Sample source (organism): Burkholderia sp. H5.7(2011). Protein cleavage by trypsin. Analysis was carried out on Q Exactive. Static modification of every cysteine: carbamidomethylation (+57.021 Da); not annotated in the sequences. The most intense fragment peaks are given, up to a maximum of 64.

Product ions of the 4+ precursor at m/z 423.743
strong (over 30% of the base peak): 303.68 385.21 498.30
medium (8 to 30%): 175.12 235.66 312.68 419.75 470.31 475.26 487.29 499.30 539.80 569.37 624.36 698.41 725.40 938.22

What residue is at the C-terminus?
Arginine, written R.

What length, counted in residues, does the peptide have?
Residue count: 14.

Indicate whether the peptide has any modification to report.
Modifications to report: none.

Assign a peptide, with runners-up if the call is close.
* VRELVEQLTHNVVR: 99%

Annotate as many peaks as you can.
y1 at 175.12, y5^2+ at 312.68, b3 at 385.21, y7^2+ at 419.75, a4 at 470.31, y8-17^2+ at 475.26, y4 at 487.29, b4 at 498.30, y5 at 624.36, y6 at 725.40

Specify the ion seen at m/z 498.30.
m/z 498.30: b4, the first 4 residues (VREL), charge 1+.

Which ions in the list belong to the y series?
y1, y4, y5, y6 and y7.